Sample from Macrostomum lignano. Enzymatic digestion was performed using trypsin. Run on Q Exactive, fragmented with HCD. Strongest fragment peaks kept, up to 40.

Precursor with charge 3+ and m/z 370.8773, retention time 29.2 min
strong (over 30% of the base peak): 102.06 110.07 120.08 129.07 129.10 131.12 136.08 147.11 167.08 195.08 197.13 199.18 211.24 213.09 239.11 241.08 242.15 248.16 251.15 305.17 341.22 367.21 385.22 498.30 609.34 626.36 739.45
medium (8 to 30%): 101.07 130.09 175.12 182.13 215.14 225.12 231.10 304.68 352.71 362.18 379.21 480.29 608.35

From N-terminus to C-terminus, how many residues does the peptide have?
Length: 9 residues.

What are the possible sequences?
EEILQIHTK
Assignment confidence: 0.99

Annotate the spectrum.
immonium Q 101.07
a1 102.06
immonium H 110.07
y1-H2O 129.10
y1-NH3 130.09
y1 147.11
a2 231.10
int. HT 239.11
b2-H2O 241.08
int. LQ 242.15
y2 248.16
int. IH 251.15
y5-H2O²⁺ 304.68
y5-NH3²⁺ 305.17
y3-H2O 367.21
int. QIH 379.21
y3 385.22
y4-H2O 480.29
y4 498.30
y5-H2O 608.35
y5-NH3 609.34
y5 626.36
y6 739.45

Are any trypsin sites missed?
No.

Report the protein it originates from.
vesicle-fusing ATPase (A0A1I8IKM7), residues 1082 to 1090; it is shared, with other genes numbering 8.

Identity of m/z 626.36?
The ion at m/z 626.36 is y5, corresponding to the last 5 residues (QIHTK), charge 1+.

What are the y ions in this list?
y1, y2, y3, y4, y5 and y6.